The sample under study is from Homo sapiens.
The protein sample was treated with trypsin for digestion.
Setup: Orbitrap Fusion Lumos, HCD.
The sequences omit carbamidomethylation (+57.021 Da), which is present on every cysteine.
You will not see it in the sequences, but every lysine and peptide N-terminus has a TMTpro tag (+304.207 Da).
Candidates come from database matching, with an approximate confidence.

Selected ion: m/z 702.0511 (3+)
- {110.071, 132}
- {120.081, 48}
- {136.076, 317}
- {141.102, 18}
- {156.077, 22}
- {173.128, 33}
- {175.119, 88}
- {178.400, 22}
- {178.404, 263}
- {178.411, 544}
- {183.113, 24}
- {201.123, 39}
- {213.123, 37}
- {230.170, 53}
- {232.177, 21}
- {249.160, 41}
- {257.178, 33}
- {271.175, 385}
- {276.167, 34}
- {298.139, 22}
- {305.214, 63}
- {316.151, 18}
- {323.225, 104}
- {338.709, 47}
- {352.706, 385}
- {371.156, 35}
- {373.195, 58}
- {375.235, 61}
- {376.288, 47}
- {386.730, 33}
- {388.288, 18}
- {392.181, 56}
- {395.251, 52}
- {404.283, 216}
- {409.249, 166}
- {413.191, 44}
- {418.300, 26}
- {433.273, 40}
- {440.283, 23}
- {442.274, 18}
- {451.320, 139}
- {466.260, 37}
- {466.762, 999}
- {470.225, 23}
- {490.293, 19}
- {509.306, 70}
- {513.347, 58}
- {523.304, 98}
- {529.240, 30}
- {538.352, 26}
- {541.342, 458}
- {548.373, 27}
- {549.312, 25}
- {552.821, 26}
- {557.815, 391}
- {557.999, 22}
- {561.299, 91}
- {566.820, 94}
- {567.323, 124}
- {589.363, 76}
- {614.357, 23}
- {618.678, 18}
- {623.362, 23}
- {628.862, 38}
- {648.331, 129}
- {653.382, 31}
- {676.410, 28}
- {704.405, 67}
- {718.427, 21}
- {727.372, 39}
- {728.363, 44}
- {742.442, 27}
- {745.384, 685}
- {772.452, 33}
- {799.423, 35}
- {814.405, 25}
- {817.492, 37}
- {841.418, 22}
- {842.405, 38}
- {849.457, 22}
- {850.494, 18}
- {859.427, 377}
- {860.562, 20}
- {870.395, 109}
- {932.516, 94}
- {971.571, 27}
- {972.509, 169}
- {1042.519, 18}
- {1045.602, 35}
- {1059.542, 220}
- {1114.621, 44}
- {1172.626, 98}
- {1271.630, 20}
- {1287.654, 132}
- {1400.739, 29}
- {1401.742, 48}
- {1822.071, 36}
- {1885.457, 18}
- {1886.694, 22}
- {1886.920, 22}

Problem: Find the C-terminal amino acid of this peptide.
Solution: R = arginine.

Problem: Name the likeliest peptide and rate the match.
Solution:
1. VHYLDLSLNPSGEVTR: very strong, 99%

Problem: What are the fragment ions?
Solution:
mz,ion
175.119,y1+
276.167,y2+
375.235,y3+
561.299,y5+
648.331,y6+
745.384,y7+
373.195,y7++
859.427,y8+
972.509,y9+
1059.542,y10+
1172.626,y11+
1287.654,y12+
1400.739,y13+
404.283,b1+
541.342,b2+
271.175,b2++
704.405,b3+
352.706,b3++
817.492,b4+
409.249,b4++
932.516,b5+
466.762,b5++
1045.602,b6+
523.304,b6++
566.820,b7++
623.362,b8++
727.372,y7-H2O+
728.363,y7-NH3+
841.418,y8-H2O+
842.405,y8-NH3+
1042.519,y10-NH3+
1114.621,b7-H2O+
557.815,b7-H2O++
614.357,b8-H2O++
376.288,a1+
513.347,a2+
676.410,a3+
173.128,int(LS-CO)
183.113,int(LS-H2O)
201.123,int(LS)
298.139,int(DLS-H2O)
316.151,int(DLS)
371.156,int(PSGE)
392.181,int(YLD)
470.225,int(PSGEV)
529.240,int(HYLD)
110.071,imm. H
136.076,imm. Y
305.214,tag ion
567.323,b7++ isotope
1401.742,y13+ isotope

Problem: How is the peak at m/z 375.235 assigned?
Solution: m/z 375.235 represents y3+, namely the last 3 residues (VTR), charge 1+.

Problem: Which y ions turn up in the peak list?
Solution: y1, y2, y3, y5, y6, y7, y8, y9, y10, y11, y12 and y13.

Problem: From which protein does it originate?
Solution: CD166 antigen (ALCAM, Q13740), residues 329 to 344.